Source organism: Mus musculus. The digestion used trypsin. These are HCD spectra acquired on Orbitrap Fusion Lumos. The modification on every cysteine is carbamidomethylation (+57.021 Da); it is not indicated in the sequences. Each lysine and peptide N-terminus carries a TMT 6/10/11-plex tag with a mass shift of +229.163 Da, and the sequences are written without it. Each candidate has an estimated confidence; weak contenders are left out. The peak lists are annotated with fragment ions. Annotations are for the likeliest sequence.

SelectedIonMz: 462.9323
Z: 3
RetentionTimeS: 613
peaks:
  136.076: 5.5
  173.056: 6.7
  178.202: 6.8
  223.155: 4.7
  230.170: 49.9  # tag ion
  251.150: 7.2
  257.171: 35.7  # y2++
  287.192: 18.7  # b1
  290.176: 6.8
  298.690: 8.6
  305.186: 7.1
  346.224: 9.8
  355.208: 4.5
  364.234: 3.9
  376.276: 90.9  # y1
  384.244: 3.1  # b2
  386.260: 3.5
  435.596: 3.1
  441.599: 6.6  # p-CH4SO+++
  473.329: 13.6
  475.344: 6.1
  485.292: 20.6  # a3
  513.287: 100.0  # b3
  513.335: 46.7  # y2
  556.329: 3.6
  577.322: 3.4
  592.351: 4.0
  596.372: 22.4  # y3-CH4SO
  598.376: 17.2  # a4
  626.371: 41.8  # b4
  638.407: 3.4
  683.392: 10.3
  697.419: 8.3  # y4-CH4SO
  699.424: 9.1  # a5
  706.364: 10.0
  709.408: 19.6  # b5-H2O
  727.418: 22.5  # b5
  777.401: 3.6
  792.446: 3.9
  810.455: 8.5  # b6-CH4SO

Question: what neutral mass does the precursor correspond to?
Applying (m/z − 1.00728) × 3 yields 1385.775 Da.

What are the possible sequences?
GPELTM(+15.99)HK
ID confidence: 0.99
Not ruled out: none in contention